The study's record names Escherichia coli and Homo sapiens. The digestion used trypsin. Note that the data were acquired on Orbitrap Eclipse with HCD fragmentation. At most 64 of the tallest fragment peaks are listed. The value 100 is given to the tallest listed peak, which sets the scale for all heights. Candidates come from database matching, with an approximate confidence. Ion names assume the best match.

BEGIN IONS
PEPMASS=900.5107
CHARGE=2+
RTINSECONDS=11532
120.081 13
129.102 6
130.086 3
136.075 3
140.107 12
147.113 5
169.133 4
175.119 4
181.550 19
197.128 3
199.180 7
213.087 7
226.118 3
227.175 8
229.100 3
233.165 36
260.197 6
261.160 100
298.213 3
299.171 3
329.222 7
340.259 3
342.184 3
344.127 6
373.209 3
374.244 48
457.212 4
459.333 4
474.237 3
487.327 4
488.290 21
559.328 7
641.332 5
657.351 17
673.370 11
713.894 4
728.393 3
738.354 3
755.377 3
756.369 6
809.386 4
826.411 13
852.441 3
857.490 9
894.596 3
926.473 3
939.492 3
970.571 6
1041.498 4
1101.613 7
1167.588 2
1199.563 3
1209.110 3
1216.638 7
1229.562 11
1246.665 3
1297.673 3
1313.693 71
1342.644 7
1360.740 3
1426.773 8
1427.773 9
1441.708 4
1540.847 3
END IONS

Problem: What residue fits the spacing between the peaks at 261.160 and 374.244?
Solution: Gap of 113.084 observed, consistent with residue mass 113.084 for leucine or isoleucine (L/I).

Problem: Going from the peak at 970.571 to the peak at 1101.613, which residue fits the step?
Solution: The two peaks differ by 131.042; this matches methionine (M), residue mass 131.040.

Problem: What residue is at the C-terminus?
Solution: The residue is lysine (K).

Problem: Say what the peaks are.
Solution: 147.113 y(1) +K, 260.197 y(2) +L, 488.290 y(4) +PM, 559.328 y(5) +A, 673.370 y(6) +N, 857.490 y(7) +K(prop), 970.571 y(8) +L, 1101.613 y(9) +M, 1216.638 y(10) +D, 1313.693 y(11) +P, 657.351 y(11)^2, 1426.773 y(12) +L, 713.894 y(12)^2, 261.160 b(2) +FL, 374.244 b(3) +I, 487.327 b(4) +L, 129.102 y(1)-18, 130.086 y(1)-17, 233.165 a(2), 459.333 a(4), 199.180 int LI-28, 213.087 int PD, 227.175 int LI, 229.100 int PM, 298.213 int LK(prop), 299.171 int K(prop)N, 340.259 int LIL, 342.184 int PML, 344.127 int PDM, 457.212 int LPDM, 641.332 int PDMLK(prop), 755.377 int PDMLK(prop)N, 120.081 Imm-F, 1427.773 y(12)+i

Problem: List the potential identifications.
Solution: FLILPDMLK(prop)NAPMLK
Confidence: high, 90%

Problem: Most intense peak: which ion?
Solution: The ion observed at m/z 261.160 is b(2). It represents the first 2 residues (FL), charge 1+.

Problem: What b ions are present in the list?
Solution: b2, b3 and b4.

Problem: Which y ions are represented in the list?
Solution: y1, y2, y4, y5, y6, y7, y8, y9, y10, y11 and y12.